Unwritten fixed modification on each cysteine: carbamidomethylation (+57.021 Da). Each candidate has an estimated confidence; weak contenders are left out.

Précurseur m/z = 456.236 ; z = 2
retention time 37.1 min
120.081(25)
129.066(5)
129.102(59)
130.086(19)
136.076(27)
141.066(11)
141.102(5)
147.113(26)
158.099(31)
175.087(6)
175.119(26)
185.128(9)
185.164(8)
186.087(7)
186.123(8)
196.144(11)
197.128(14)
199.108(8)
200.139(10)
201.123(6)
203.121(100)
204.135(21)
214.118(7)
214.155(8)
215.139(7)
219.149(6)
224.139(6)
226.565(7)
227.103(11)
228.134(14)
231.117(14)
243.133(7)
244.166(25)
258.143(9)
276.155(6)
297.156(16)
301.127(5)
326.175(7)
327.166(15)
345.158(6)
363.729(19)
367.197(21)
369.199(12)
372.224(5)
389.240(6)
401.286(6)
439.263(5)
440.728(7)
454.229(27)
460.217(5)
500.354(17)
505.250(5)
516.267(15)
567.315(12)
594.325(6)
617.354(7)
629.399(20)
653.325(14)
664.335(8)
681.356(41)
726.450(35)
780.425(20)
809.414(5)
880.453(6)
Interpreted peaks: y1 (147.113), y2 (204.135), y3 (367.197), y4 (454.229), y5 (567.315), y6 (681.356), y7 (780.425), b2 (231.117), b3 (345.158), y1-H2O (129.102), y1-NH3 (130.086), y2-H2O (186.123), y6-NH3 (664.335), a2 (203.121), immonium Y (136.076)
Leading candidate: MVNLSYGK
How sure: very high
Matched intensity: 44%; Source protein: DUF370 domain-containing protein (Ferpe_1262, H9UCU9); Residues: 43-50; Observed mass: 910.457 Da; Order taken from the database: none
Apparently also in the isolation window: QLLEAGVHFGHR (3+), giving y1 (175.119), y3 (369.199), y4 (516.267), y5 (653.325), y7 (809.414), y8 (880.453)

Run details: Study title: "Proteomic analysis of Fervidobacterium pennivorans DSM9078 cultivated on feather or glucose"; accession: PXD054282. Sample species: Fervidobacterium pennivorans DSM 9078. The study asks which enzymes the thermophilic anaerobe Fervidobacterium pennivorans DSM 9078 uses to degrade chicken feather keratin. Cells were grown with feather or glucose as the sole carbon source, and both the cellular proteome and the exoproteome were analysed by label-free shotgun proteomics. Experimental condition: strain: DSM 9078; genome: CP003260. The sample was digested using trypsin. Acquisition was done on Orbitrap Exploris 480.